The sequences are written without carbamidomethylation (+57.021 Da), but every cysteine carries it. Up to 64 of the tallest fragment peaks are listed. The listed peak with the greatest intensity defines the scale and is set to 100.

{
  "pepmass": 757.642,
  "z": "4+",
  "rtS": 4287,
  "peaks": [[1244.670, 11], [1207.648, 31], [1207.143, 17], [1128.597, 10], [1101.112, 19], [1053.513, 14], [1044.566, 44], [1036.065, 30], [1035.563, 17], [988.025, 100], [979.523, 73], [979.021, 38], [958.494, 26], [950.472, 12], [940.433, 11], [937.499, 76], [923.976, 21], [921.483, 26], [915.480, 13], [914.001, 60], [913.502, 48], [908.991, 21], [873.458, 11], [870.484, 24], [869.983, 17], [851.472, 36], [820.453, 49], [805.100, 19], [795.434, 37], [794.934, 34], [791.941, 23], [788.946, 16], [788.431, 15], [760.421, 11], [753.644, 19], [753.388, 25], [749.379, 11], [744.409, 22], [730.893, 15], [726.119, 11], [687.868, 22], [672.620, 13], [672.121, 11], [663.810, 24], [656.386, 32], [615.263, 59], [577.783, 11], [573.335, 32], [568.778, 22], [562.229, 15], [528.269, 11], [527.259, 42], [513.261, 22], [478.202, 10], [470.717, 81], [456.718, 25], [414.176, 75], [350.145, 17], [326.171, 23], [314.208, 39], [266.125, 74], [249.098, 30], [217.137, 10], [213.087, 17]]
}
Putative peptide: HQPDHPDLLTGDLTLNDIMTRVNAGRK (confidence 99%)
Modifications: none
Formula: C128H211N41O42S
Bonds covered: 13 of 26
Protein: Nuclear factor related to kappa-B-binding protein (NFRKB, Q6P4R8)
Taxon: Homo sapiens
Stretches of unproven order: H1-Q2, P3-D4, P6-D7, N16-D17, I18-K27
Ion assignments: int PD at 213.087, b2-NH3 at 249.098, b2 at 266.125, int PDL at 326.171, int PDH at 350.145, b7 2+ at 414.176, b8 2+ at 470.717, b4 at 478.202, b9 2+ at 527.259, int PDHPD at 562.229, b10-H2O 2+ at 568.778, y10 2+ at 573.335, b10 2+ at 577.783, b5 at 615.263, b12 2+ at 663.810, y12 2+ at 687.868, y13 2+ at 744.409, prec-NH3 4+ at 753.388, prec-NH3 4+ isotope at 753.644, y14 2+ at 794.934, y14 2+ isotope at 795.434, y22 3+ at 805.100, y15 2+ at 851.472, y16 2+ at 908.991, y25 3+ at 921.483, y17 2+ at 937.499, b8 at 940.433, y18-H2O 2+ at 979.021, y18-H2O 2+ isotope at 979.523, y18 2+ at 988.025, y19-H2O 2+ at 1035.563, y19-H2O 2+ isotope at 1036.065, y19 2+ at 1044.566, b9 at 1053.513, y20 2+ at 1101.112, y22 2+ at 1207.143, y22 2+ isotope at 1207.648

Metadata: Sample from Homo sapiens. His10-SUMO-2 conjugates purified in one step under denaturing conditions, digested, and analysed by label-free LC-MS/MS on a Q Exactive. Conditions of this sample: strain: U2OS; treatment: untreated; time: 0 h; extract: His10-SUMO-2 conjugate purification (denaturing). Cleaved with trypsin. Frag. method: HCD.